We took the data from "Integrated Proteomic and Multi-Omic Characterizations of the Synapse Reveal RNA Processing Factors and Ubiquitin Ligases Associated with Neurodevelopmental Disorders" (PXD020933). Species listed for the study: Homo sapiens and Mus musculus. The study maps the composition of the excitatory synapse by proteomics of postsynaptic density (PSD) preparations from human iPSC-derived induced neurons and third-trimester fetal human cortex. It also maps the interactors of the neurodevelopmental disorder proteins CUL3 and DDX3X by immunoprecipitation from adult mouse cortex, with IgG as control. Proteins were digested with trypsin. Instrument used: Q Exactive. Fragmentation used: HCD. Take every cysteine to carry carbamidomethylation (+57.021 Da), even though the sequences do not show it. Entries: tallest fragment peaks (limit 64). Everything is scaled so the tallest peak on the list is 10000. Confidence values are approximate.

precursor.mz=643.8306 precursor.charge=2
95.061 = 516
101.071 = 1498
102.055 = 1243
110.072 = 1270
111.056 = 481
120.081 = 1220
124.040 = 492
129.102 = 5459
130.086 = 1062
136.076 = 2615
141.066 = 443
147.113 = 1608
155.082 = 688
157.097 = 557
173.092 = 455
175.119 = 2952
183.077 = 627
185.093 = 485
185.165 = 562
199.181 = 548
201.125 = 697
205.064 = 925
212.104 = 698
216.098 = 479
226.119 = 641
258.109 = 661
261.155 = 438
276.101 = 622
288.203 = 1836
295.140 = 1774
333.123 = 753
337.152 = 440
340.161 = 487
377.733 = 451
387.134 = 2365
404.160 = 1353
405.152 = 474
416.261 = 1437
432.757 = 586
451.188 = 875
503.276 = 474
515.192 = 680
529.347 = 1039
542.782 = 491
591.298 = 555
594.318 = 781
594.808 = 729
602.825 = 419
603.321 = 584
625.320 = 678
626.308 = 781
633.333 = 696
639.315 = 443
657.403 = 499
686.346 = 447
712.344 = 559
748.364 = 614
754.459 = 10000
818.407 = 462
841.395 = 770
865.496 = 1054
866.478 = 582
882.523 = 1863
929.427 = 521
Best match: EAGM(ox)QPQLQIR - 99%
Modified residues: oxidation on M4; Monoisotopic mass: 1285.6449 Da; Precursor error: +1.4 ppm; Explained intensity: 48%; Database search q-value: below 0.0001
Interpreted peaks: y6 at 754.459; y1 at 175.119; b4-H2O at 387.134; y7 at 882.523; y2 at 288.203; imm Q at 101.071; y3 at 416.261; int(AGM(ox)Q) at 404.160; a1 at 102.055; y7-NH3 at 865.496; y4 at 529.347; int(GM(ox)) at 205.064; int(GM(ox)Q) at 333.123; b5-H2O at 515.192; b3 at 258.109; int(QP) at 226.119; b2-H2O at 183.077; int(M(ox)Q) at 276.101; y5 at 657.403; a2 at 173.092; y6++ at 377.733